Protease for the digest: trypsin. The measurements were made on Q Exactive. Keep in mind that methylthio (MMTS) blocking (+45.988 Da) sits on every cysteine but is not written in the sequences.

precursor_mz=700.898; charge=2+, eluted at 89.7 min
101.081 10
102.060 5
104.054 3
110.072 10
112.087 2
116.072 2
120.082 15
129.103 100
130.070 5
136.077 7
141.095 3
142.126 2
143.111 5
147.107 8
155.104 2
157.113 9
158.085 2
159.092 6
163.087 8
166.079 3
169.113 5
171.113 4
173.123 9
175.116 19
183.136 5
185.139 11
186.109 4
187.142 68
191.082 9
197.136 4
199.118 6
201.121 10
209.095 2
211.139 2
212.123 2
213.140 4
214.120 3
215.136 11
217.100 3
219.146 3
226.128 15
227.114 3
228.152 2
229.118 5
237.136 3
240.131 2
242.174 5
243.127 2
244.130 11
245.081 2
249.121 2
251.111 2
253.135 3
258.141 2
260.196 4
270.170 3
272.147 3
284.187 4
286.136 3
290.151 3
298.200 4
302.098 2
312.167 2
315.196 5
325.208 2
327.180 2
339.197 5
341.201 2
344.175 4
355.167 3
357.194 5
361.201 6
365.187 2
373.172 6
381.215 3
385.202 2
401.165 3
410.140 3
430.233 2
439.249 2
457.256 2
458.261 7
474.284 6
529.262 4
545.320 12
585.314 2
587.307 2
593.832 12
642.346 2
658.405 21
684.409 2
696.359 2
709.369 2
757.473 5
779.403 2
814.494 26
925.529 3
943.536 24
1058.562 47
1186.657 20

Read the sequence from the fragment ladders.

The precursor ion at m/z 700.898 carries charge 2+, so its neutral mass is 1399.781 Da.

y ladder from the C-terminus, baseline water + proton = 19.018:
y1 175.116: +156.098 = R
y2 361.201: +186.085 = W
y3 474.284: +113.083 = L/I
y4 545.320: +71.036 = A
y5 658.405: +113.085 = L/I
y6 757.473: +99.068 = V
y7 814.494: +57.021 = G
y8 943.536: +129.042 = E
y9 1058.562: +115.026 = D
y10 1186.657: +128.095 = K
Between the last y ion and the whole peptide (MH+): 214.13 = possibly L/I + T (order not shown)

b ions, from the N-terminus, starting at a proton (1.007):
b2 215.136: +214.129 = possibly L/I + T (order not shown)
b4 458.261: +243.125 = possibly D + K, or R + S (order not shown)
b5 587.307: +129.046 = E

From these steps alone: [214.129]KDEGVLALWR. L = Leu or Ile.

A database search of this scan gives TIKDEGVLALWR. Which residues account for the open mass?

Gap 214.129 -> TI (214.132)
Whole peptide: calculated 1399.782 Da, measured 1399.781.

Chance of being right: 0.99
Ion assignments: {"immonium R-NH3": 112.087, "immonium W": 159.092, "y1": 175.116, "a2": 187.142, "b2": 215.136, "int. KD": 244.130, "int. DEG": 302.098, "y2-NH3": 344.175, "y2": 361.201, "int. KDE": 373.172, "int. DEGV": 401.165, "y3-NH3": 457.256, "b4": 458.261, "y3": 474.284, "y4": 545.320, "y10-NH3^2": 585.314, "b5": 587.307, "y10^2": 593.832, "y5": 658.405, "y6": 757.473, "y7": 814.494, "y8-H2O": 925.529, "y8": 943.536, "y9": 1058.562, "y10": 1186.657}